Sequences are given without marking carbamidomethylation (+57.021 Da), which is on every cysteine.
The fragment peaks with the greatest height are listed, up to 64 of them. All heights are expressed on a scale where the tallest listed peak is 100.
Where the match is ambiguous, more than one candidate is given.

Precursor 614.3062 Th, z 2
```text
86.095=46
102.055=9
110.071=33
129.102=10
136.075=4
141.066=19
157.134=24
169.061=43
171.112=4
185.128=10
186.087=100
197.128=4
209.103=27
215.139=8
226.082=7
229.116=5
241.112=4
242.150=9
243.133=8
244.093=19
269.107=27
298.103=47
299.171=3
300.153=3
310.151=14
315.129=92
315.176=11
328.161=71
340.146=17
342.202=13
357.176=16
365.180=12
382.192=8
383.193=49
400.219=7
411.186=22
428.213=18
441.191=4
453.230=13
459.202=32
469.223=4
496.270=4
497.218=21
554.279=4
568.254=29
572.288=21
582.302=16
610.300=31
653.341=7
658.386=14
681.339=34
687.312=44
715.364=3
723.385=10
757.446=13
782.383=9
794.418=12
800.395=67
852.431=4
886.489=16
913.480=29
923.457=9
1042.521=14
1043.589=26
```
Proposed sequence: ANELLDIMHAT
Estimated probability: 0.99
Modified residues: none; Molecular formula: C52H86N14O18S; Calculated monoisotopic mass: 1226.5965 Da; Error: +1.1 ppm; Share of listed intensity explained: 70%; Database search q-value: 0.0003; Protein: S-adenosyl-L-methionine-dependent methyltransferase (SMACR_09155, A0A8S8ZG61); Location: 106-116; Taxon: Sordaria macrospora; Precursor neutral mass: 1226.598 Da
Assigned peaks:
m/z 86.095: Imm-L/I
m/z 102.055: y1-H2O
m/z 110.071: Imm-H
m/z 169.061: b2-NH3
m/z 186.087: b2
m/z 209.103: HA internal
m/z 215.139: EL-CO internal
m/z 226.082: NE-H2O internal
m/z 229.116: LD internal
m/z 241.112: MH-CO internal
m/z 243.133: EL internal
m/z 244.093: NE internal
m/z 269.107: MH internal
m/z 298.103: b3-NH3
m/z 310.151: y3-H2O
m/z 315.129: b3
m/z 328.161: y3
m/z 340.146: MHA internal
m/z 342.202: LLD internal
m/z 357.176: NEL internal
m/z 382.192: IMH internal
m/z 400.219: a4
m/z 411.186: b4-NH3
m/z 428.213: b4
m/z 441.191: y4-H2O
m/z 453.230: IMHA internal
m/z 459.202: y4
m/z 497.218: DIMH internal
m/z 554.279: y5-H2O
m/z 572.288: y5
m/z 687.312: y6
m/z 782.383: y7-H2O
m/z 800.395: y7
m/z 913.480: y8
m/z 1042.521: y9

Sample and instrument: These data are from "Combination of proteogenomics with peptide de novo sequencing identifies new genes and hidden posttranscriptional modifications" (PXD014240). Sample source (organism): Sordaria macrospora. Conditions of this sample: strain: R19027 (wild type); genotype: wild type; genome: PRJNA391581; material: mycelium; time: 7 days; medium: BMM liquid medium; method: trypsin digestion, pH 8. Cleaved with trypsin.